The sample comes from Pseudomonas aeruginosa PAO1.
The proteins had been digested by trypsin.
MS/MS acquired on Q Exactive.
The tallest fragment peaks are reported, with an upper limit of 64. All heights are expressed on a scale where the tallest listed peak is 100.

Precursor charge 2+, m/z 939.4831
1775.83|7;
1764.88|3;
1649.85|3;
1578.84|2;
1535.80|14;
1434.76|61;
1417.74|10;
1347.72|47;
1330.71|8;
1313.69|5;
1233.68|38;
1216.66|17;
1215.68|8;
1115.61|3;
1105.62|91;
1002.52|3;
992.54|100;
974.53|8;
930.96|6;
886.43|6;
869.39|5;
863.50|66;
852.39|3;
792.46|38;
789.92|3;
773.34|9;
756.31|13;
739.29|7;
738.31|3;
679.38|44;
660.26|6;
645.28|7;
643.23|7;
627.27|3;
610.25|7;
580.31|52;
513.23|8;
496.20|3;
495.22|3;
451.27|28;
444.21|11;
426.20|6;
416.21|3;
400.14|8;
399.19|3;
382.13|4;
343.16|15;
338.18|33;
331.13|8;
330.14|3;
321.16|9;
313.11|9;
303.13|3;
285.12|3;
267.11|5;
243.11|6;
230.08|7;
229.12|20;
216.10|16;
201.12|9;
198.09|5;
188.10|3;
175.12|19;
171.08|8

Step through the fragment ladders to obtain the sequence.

The neutral mass calculated from the precursor m/z 939.4831 and charge 2+ is 1876.952 Da.

y series from the C-terminal end, starting value H2O + H+ (19.018):
y1 175.12: +156.10 = R
y2 338.18: +163.06 = Y
y3 451.27: +113.09 = L/I
y4 580.31: +129.04 = E
y5 679.38: +99.07 = V
y6 792.46: +113.08 = L/I
y7 863.50: +71.04 = A
y8 992.54: +129.04 = E
y9 1105.62: +113.08 = L/I
y10 1233.68: +128.06 = Q
y11 1347.72: +114.04 = N
y12 1434.76: +87.04 = S
y13 1535.80: +101.04 = T
y14 1649.85: +114.05 = N
y15 1764.88: +115.03 = D
Going from the last y ion to the whole peptide (MH+): 113.08 = L/I

Starting from a proton (1.007), the b series reads from the N-terminus:
b2 229.12: +228.11 = a gap consistent with D + L/I, or E + V, or M + P
b3 343.16: +114.04 = N
b4 444.21: +101.05 = T
b6 645.28: +201.07 = a gap consistent with N + S
b7 773.34: +128.06 = Q
b8 886.43: +113.09 = L/I

The peptide matched here is IDNTSNQLEALVEIYR; its mass is calculated as 1876.953 Da. Caveat: nothing in these steps tells L from I.

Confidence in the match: 0.99
What each peak is:
175.12	y1
188.10	internal NT-CO
198.09	internal NT-H2O
201.12	a2
216.10	internal NT
229.12	b2
230.08	internal DN
243.11	internal NQ
285.12	internal NTS-H2O
303.13	internal NTS
313.11	internal DNT-H2O
321.16	y2-NH3
330.14	internal SNQ
331.13	internal DNT
338.18	y2
343.16	b3
416.21	a4
426.20	b4-H2O
444.21	b4
451.27	y3
513.23	b5-H2O
580.31	y4
627.27	b6-H2O
645.28	b6
679.38	y5
756.31	b7-NH3
773.34	b7
792.46	y6
863.50	y7
869.39	b8-NH3
886.43	b8
930.96	parent-NH3(2+)
974.53	y8-H2O
992.54	y8
1105.62	y9
1215.68	y10-H2O
1216.66	y10-NH3
1233.68	y10
1330.71	y11-NH3
1347.72	y11
1417.74	y12-NH3
1434.76	y12
1535.80	y13
1649.85	y14
1764.88	y15